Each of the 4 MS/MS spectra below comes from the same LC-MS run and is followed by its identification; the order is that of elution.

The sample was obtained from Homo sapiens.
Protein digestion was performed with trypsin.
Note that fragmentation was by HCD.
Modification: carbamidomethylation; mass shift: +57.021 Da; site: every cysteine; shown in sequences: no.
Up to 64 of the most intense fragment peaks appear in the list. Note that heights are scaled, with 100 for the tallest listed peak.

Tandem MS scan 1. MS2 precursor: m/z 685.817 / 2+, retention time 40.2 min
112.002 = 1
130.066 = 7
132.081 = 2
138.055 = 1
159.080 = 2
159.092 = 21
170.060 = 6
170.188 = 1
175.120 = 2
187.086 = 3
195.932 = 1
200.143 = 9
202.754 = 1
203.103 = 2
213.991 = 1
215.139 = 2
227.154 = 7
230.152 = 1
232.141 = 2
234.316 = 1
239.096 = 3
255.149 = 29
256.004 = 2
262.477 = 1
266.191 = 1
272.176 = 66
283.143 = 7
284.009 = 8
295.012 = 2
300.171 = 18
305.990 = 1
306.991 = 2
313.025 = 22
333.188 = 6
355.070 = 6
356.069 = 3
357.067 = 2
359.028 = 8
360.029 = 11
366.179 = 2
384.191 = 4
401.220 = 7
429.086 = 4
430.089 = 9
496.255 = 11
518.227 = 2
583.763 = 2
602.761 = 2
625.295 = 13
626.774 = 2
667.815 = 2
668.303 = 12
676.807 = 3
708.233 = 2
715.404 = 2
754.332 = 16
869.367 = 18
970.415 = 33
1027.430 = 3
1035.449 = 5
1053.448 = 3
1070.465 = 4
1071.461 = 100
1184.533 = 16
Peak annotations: 159.09 is immonium W | 175.12 is y1 | 203.10 is int TT | 215.14 is int LT | 232.14 is y2 | 272.18 is a2 | 300.17 is b2 | 333.19 is y3 | 401.22 is b3 | 496.26 is y4 | 583.76 is y10-H2O²⁺ | 625.30 is y5 | 676.81 is precursor-H2O²⁺ | 754.33 is y6 | 869.37 is y7 | 970.42 is y8 | 1053.45 is y9-H2O | 1071.46 is y9 | 1184.53 is y10
Best candidate: WLTTN(+0.98)EEYTGR
Probability correct: 0.99
Calculated monoisotopic mass: 1369.6150 Da
Explained intensity: 62%
Observed mass: 1369.619 Da

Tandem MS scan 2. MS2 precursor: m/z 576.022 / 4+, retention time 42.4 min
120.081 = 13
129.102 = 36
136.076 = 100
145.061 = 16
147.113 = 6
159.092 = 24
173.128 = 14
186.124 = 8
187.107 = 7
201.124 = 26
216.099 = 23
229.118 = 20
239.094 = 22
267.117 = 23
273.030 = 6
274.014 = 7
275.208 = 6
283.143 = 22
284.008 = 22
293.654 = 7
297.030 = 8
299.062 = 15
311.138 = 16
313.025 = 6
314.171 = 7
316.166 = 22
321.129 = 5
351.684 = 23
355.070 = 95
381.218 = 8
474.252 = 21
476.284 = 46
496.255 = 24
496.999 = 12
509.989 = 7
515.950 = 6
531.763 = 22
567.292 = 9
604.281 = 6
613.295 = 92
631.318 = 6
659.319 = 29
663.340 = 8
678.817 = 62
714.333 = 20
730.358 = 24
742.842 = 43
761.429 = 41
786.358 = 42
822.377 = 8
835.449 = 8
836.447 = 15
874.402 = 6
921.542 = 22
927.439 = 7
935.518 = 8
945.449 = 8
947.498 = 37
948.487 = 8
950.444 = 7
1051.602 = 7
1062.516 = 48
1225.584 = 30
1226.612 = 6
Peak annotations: 120.08 is immonium F | 129.10 is y1-H2O | 136.08 is immonium Y | 145.06 is int SG | 147.11 is y1 | 159.09 is immonium W | 186.12 is b2 | 187.11 is int VS | 216.10 is int ASG | 275.21 is y2 | 283.14 is int FY-CO | 311.14 is int FY | 316.17 is b3-NH3 | 381.22 is y6²⁺ | 474.25 is y8²⁺ | 476.28 is y4 | 496.26 is b4 | 531.76 is y9²⁺ | 604.28 is y10-H2O²⁺ | 613.30 is y10²⁺ | 659.32 is b5 | 678.82 is y11²⁺ | 714.33 is y12²⁺ | 730.36 is b6 | 742.84 is y13²⁺ | 761.43 is y6 | 786.36 is y14²⁺ | 874.40 is b8 | 927.44 is b9-H2O | 945.45 is b9 | 947.50 is y8 | 1062.52 is y9 | 1225.58 is y10
Best candidate: GKFYYASGAMYDGEWVSNKK
Probability correct: 0.99
Calculated monoisotopic mass: 2300.0572 Da
Explained intensity: 67%
Observed mass: 2300.059 Da

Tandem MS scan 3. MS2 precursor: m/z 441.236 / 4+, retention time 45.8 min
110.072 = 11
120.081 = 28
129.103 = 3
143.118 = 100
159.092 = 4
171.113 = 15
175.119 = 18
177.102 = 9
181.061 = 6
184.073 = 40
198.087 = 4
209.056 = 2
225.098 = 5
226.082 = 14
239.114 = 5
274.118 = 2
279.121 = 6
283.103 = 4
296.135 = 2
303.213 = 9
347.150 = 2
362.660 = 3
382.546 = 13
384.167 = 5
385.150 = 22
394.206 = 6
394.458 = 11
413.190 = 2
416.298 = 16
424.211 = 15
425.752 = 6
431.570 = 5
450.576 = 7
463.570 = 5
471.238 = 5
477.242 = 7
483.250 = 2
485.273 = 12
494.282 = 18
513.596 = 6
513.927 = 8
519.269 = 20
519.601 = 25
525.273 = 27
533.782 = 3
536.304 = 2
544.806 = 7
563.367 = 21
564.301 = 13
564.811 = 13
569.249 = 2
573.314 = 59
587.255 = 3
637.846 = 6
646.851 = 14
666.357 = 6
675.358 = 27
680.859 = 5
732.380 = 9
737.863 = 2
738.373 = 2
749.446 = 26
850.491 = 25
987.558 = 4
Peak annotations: 110.07 is immonium H | 120.08 is immonium F | 143.12 is a2 | 159.09 is immonium W | 171.11 is b2 | 175.12 is y1 | 239.11 is int TH | 296.14 is int GTH | 303.21 is y2 | 382.55 is y9³⁺ | 416.30 is y3 | 425.75 is y6²⁺ | 431.57 is y10³⁺ | 450.58 is y11³⁺ | 485.27 is y7-H2O²⁺ | 494.28 is y7²⁺ | 544.81 is y8²⁺ | 563.37 is y4 | 564.30 is y9-H2O²⁺ | 573.31 is y9²⁺ | 637.85 is y10-H2O²⁺ | 646.85 is y10²⁺ | 666.36 is y11-H2O²⁺ | 675.36 is y11²⁺ | 732.38 is y12²⁺ | 749.45 is y5 | 850.49 is y6 | 987.56 is y7
Best candidate: GIQNGFGTHTWFLKR
Probability correct: 0.99
Calculated monoisotopic mass: 1760.9111 Da
Explained intensity: 62%
Observed mass: 1760.915 Da

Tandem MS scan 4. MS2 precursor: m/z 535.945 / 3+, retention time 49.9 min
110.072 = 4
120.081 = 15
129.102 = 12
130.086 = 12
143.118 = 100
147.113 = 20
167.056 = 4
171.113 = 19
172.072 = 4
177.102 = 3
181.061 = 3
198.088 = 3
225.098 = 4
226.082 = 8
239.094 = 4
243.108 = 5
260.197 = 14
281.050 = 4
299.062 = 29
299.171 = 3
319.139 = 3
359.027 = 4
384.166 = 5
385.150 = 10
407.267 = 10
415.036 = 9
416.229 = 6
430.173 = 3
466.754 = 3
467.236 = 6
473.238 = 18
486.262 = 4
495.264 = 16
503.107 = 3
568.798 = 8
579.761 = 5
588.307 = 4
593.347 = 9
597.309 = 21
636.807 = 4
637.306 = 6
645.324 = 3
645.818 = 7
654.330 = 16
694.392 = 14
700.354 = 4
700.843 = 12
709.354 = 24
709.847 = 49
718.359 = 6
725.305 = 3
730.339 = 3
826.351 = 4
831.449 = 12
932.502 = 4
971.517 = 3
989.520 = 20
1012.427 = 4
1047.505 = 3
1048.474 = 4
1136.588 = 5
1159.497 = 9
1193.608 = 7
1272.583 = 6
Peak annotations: 110.07 is immonium H | 120.08 is immonium F | 129.10 is y1-H2O | 130.09 is y1-NH3 | 143.12 is a2 | 147.11 is y1 | 171.11 is b2 | 172.07 is int NG | 243.11 is int QN | 260.20 is y2 | 299.17 is b3 | 319.14 is int NGF | 407.27 is y3 | 416.23 is y6²⁺ | 466.75 is y7²⁺ | 486.26 is y8-H2O²⁺ | 495.26 is y8²⁺ | 568.80 is y9²⁺ | 588.31 is y10-H2O²⁺ | 593.35 is y4 | 597.31 is y10²⁺ | 645.32 is y11-H2O²⁺ | 645.82 is y11-NH3²⁺ | 654.33 is y11²⁺ | 694.39 is y5 | 709.35 is y12-H2O²⁺ | 709.85 is y12-NH3²⁺ | 718.36 is y12²⁺ | 831.45 is y6 | 932.50 is y7 | 971.52 is y8-H2O | 989.52 is y8 | 1136.59 is y9 | 1193.61 is y10
Best candidate: GIQNGFGTHTWFLK
Probability correct: 0.99
Calculated monoisotopic mass: 1604.8100 Da
Explained intensity: 72%
Observed mass: 1604.813 Da